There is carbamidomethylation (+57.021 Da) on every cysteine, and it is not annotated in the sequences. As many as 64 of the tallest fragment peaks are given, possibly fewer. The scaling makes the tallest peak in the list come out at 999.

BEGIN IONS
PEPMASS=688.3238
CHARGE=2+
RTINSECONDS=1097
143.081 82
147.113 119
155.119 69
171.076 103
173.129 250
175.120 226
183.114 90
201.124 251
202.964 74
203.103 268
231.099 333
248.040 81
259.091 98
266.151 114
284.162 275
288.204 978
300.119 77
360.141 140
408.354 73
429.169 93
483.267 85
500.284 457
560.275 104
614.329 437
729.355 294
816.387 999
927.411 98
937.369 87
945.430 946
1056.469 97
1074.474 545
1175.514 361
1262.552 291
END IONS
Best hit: LSTEESDNPDLR
Posterior probability: 0.99
Modifications: none
Monoisotopic mass: 1374.6263 Da
Error: +4.9 ppm
Matched intensity: 86%
Neutral mass: 1374.633 Da
Ion assignments: y7 = 816.387 | y2 = 288.204 | y8 = 945.430 | y9 = 1074.474 | y4 = 500.284 | y5 = 614.329 | y10 = 1175.514 | TE internal = 231.099 | y6 = 729.355 | y11 = 1262.552 | b3-H2O = 284.162 | TE-CO internal = 203.103 | b2 = 201.124 | a2 = 173.129 | y1 = 175.120 | TEE internal = 360.141 | y8-H2O = 927.411 | EE internal = 259.091 | y9-H2O = 1056.469 | b2-H2O = 183.114

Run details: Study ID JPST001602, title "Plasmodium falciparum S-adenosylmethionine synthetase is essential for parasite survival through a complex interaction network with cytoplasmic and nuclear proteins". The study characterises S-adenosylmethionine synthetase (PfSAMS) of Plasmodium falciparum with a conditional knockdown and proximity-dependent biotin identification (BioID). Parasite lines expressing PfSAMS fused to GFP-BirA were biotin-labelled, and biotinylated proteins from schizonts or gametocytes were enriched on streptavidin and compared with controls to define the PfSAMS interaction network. Experimental condition: organism: Plasmodium falciparum; strain: NF54; extract: streptavidin pull-down of biotinylated proteins; method: nanoLC-MS/MS Orbitrap Exploris 480 DDA positive mode. Proteolysis was carried out with trypsin. The peptide ions were fragmented by HCD.